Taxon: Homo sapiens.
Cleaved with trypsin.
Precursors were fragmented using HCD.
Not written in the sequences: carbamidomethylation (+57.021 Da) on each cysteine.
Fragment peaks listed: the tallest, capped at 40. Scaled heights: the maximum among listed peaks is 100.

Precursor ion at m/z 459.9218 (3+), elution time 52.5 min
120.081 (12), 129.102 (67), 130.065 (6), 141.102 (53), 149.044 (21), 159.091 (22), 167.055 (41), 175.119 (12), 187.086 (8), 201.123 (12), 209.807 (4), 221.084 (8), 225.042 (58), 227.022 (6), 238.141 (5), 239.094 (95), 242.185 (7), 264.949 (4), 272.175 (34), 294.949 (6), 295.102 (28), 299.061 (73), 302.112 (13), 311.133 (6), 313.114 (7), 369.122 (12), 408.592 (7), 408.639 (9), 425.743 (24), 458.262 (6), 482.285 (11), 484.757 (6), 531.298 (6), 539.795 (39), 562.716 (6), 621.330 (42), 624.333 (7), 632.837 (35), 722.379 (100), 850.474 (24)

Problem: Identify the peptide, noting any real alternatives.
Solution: LWDLKTGEFIR
Reliability: very strong, 99%
Close rivals: n/a

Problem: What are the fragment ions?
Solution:
mz,ion
175.119,y1
621.330,y5
722.379,y6
850.474,y7
425.743,y7²⁺
482.285,y8²⁺
539.795,y9²⁺
632.837,y10²⁺
624.333,y10-NH3²⁺
272.175,a2
458.262,internal DLKT
120.081,imm(F)
159.091,imm(W)

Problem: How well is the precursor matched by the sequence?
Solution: Since the calculated m/z is 459.9224, the error works out to -1.2 ppm.

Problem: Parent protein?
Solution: F-box/WD repeat-containing protein 7 (FBXW7, Q969H0), residues 648 to 658.

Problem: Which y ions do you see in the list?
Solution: y1, y5, y6, y7, y8, y9 and y10.

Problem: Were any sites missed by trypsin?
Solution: Cleavage did not occur after K5; the total is 1.